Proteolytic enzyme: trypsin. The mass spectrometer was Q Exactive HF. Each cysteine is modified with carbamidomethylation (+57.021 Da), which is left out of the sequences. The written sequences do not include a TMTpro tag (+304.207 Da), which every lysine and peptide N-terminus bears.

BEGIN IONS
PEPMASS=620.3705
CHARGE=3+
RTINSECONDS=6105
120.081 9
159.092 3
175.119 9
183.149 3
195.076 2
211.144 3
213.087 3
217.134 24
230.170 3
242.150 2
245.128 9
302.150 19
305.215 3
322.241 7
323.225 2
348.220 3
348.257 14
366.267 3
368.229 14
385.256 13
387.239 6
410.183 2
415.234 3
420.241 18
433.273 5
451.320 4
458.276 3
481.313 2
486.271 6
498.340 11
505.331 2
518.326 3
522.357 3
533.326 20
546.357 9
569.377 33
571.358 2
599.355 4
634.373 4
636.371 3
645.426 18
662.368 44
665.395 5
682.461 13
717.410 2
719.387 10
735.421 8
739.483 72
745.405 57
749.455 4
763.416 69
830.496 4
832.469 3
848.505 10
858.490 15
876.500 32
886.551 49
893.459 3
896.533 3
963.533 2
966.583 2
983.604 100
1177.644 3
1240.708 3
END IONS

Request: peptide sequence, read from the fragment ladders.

The neutral mass of the precursor (m/z 620.3705, 3+) is 1858.090 Da.

y-ion series, C-terminus onward, starting at 19.018 (water plus a proton):
y1 175.119: +156.101 = R
y3 385.256: +210.137 = a gap (could be L/I + P, in either order)
y4 498.340: +113.084 = L/I
y5 569.377: +71.037 = A
y6 682.461: +113.084 = L/I
y7 739.483: +57.022 = G
y8 886.551: +147.068 = F
y9 983.604: +97.053 = P
What is left from the last y ion to MH+: 875.49 = a gap of unknown composition

b ladder as read from the N-terminus, with a proton (1.007) as the base:
b1 420.241: +419.234 = D with the terminal +304.21
b2 533.326: +113.085 = L/I
b3 662.368: +129.042 = E
b4 763.416: +101.048 = T
b5 876.500: +113.084 = L/I
b? 1177.644: +301.144 = a gap of unknown composition

Combined: DLETLPFGLAL[210.137 Da]R. These steps give only the mass of each gap. L = Leu or Ile.

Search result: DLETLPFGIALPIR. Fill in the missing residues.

The gap of 210.137 is PI, calculated 210.137.
Whole peptide: calculated 1858.089 Da, measured 1858.090.

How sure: 99%
Labelled peaks: 175.119 (y1), 385.256 (y3), 498.340 (y4), 569.377 (y5), 682.461 (y6), 739.483 (y7), 886.551 (y8), 983.604 (y9), 420.241 (b1), 533.326 (b2), 662.368 (b3), 763.416 (b4), 876.500 (b5), 1177.644 (b8), 368.229 (y3-NH3), 481.313 (y4-NH3), 966.583 (y9-NH3), 745.405 (b4-H2O), 858.490 (b5-H2O), 505.331 (a2), 634.373 (a3), 735.421 (a4), 848.505 (a5), 183.149 (int. LP-CO), 211.144 (int. LP), 217.134 (int. PF-CO), 242.150 (int. GIA), 245.128 (int. PF), 302.150 (int. PFG), 415.234 (int. LPFG), 486.271 (int. PFGIA), 599.355 (int. PFGIAL), 120.081 (imm(F)), 305.215 (intact tag)